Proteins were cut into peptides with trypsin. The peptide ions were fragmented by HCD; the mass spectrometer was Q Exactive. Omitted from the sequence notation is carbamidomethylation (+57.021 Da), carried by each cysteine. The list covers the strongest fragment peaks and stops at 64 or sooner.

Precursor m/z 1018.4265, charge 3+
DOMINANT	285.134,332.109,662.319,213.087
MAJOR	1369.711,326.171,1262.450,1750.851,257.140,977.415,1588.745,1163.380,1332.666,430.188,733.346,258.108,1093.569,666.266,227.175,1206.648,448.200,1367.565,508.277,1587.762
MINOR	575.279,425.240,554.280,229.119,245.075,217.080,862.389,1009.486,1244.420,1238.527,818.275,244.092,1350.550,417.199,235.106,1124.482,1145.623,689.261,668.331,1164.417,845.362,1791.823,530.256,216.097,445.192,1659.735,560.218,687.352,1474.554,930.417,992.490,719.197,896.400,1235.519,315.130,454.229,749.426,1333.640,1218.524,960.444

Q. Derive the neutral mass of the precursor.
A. A neutral mass of 3052.258 Da follows from (m/z − 1.00728) × 3.

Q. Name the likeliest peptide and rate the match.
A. SEDIDEEDDDVPDLVENFDEASKNEAN
Est. probability: 98%

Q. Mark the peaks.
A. 217.08 -> b2, 315.13 -> y3-H2O, 326.17 -> PDL internal, 332.11 -> b3, 417.20 -> a4, 425.24 -> VPDL internal, 445.19 -> b4, 554.28 -> PDLVE internal, 560.22 -> b5, 575.28 -> y5, 689.26 -> b6, 733.35 -> y7, 845.36 -> y8-NH3, 862.39 -> y8, 896.40 -> y16^2, 977.42 -> y9, 1124.48 -> y10, 1163.38 -> b10, 1238.53 -> y11, 1262.45 -> b11, 1350.55 -> y12-NH3, 1367.57 -> y12

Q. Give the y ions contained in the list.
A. y5, y7, y8, y9, y10, y11, y12 and y16.